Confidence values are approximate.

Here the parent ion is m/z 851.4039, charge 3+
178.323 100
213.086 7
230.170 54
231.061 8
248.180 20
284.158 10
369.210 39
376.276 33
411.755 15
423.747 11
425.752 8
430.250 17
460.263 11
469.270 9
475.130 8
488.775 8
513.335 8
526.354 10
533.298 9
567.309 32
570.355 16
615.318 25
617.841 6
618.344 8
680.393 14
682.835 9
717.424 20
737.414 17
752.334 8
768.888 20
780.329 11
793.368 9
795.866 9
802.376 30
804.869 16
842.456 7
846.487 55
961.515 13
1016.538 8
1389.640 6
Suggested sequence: [TMT6plex]-AEHLGLSGADS[Phospho]DEDPAK[TMT6plex]SASG
Assignment confidence: 55%
Other possibilities: [TMT6plex]-AEHLGLS[Phospho]GADSDEDPAK[TMT6plex]SASG, 45%
The site of the modification is ambiguous.
Species: Mus musculus
Precursor neutral mass: 2551.190 Da
Assignments, taking the likeliest candidate:
mz,ion
230.17,tag ion
284.16,b3++
369.21,b5++
423.75,y7++
425.75,b6++
430.25,b2
460.26,b7-H2O++
469.27,b7++
488.78,b8-H2O++
526.35,PAK[TMT6plex] internal
533.30,b9++
567.31,b3
680.39,b4
682.84,b12-H3PO4++
737.41,b5
804.87,b14-H3PO4++
846.49,y7
961.52,y8
1389.64,y12-H3PO4

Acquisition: Biological source: Mus musculus. Sample conditions: strain: C57BL/6J; material: quadriceps muscle; extract: TiO2 phosphopeptide enrichment (acetyl-lysine flow-through); sex: female; mixed groups: young, aged, aged + Corylin, pooled reference. The peptides result from digestion with trypsin. Instrument for these spectra: Orbitrap Fusion Lumos.